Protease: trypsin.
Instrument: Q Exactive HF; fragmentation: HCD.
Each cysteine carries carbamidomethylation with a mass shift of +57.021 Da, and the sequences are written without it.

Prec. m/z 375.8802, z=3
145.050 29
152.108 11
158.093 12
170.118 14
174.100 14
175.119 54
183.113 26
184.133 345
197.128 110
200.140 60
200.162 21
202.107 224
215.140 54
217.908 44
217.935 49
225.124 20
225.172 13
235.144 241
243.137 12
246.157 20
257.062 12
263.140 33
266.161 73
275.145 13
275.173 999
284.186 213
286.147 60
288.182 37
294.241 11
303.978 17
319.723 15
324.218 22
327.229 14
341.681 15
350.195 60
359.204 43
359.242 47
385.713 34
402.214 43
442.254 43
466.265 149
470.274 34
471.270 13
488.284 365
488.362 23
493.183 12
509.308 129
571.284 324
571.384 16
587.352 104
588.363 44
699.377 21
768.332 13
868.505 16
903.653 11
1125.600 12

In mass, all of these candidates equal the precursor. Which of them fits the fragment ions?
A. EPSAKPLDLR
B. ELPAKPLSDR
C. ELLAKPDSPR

C, i.e. ELLAKPDSPR. Tally of matched b and y ions: 1 for A, 3 for B and 9 for C.

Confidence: confident, 99%
Identified fragments: 158.093 -> y1-17, 175.119 -> y1, 215.140 -> a2, 225.124 -> b2-18, 243.137 -> b2, 286.147 -> y5(2+), 341.681 -> y6-17(2+), 350.195 -> y6(2+), 359.204 -> y3, 385.713 -> y7(2+), 442.254 -> y8(2+), 571.284 -> y5, 699.377 -> y6